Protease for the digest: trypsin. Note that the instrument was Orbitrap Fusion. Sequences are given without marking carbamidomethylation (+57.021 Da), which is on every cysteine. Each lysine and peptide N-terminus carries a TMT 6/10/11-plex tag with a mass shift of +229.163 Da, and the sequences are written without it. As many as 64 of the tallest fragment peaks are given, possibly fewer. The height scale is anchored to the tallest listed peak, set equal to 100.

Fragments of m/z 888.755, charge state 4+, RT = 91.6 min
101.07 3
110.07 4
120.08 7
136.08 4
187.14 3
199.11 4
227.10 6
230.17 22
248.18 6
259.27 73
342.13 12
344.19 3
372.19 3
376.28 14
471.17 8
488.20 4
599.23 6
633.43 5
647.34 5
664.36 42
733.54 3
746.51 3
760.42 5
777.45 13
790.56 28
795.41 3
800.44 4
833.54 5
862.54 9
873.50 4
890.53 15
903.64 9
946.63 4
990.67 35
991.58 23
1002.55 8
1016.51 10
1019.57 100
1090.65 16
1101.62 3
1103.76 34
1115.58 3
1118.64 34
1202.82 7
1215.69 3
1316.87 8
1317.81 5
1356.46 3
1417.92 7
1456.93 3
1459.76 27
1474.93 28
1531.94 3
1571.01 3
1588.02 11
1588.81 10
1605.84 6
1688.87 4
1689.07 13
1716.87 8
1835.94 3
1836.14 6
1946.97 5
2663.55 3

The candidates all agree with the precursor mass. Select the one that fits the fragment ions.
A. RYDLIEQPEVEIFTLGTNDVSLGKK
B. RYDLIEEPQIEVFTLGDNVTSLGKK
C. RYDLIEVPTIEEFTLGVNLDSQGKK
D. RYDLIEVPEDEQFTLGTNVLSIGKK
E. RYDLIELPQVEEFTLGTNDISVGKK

Result: D, RYDLIEVPEDEQFTLGTNVLSIGKK. How many b and y ions does each candidate match? 9 for A, 9 for B, 9 for C, 22 for D and 7 for E.

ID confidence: 99%
Matched peaks: 1019.57 b6 | 664.36 b3 | 990.67 y5 | 1118.64 b7 | 1103.76 y6 | 1474.93 y10 | 790.56 y3 | 1459.76 b10 | 991.58 a6 | 230.17 intact tag | 1090.65 a7 | 890.53 b5 | 376.28 y1 | 777.45 b4 | 1689.07 y12 | 342.13 internal-PED | 1588.02 y11 | 1588.81 b11 | 903.64 y4 | 862.54 a5 | 1316.87 y8 | 1716.87 b12 | 1002.55 b6-NH3 | 471.17 internal-PEDE | 120.08 imm(F) | 1202.82 y7 | 1417.92 y9 | 227.10 internal-PE | 599.23 internal-PEDEQ | 1836.14 y13 | 760.42 b4-NH3 | 647.34 b3-NH3 | 1946.97 b14-H2O | 199.11 internal-PE-CO | 1688.87 a12 | 136.08 imm(Y) | 873.50 b5-NH3 | 1101.62 b7-NH3 | 1215.69 b8 | 733.54 y2 | 372.19 internal-GTNV | 1456.93 y10-H2O | 101.07 imm(Q)